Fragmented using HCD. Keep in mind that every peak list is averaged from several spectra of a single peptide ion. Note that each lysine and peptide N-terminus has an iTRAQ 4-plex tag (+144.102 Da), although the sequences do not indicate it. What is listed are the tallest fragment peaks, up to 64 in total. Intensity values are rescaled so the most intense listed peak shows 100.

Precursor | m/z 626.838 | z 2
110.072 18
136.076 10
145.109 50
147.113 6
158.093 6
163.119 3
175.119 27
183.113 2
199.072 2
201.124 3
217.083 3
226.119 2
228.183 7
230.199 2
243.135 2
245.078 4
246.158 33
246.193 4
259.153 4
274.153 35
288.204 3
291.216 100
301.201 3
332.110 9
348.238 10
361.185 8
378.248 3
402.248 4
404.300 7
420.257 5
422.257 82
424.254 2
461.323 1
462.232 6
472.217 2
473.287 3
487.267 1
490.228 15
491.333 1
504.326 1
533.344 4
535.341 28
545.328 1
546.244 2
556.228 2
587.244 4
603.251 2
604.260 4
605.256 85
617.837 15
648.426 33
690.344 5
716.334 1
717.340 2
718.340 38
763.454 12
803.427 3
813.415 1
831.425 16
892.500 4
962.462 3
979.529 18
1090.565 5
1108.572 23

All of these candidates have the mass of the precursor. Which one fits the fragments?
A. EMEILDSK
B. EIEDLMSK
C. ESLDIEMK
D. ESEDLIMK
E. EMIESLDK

D, i.e. ESEDLIMK. Looking at matched b and y ions, we get 5 for A, 5 for B, 8 for C, 14 for D and 4 for E.

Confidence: 99%
Peaks accounted for: y1 = 291.216, y2 = 422.257, y3 = 535.341, y4 = 648.426, y5 = 763.454, y6 = 892.500, y7 = 979.529, b1 = 274.153, b2 = 361.185, b3 = 490.228, b4 = 605.256, b5 = 718.340, b6 = 831.425, b7 = 962.462, b3-H2O = 472.217, b4-H2O = 587.244, b6-H2O = 813.415, a1 = 246.158, a3 = 462.232, a5 = 690.344, a6 = 803.427, p-H2O++ = 617.837, int SE-H2O = 199.072, int SE = 217.083, int ED = 245.078, int SED = 332.110, whole tag = 145.109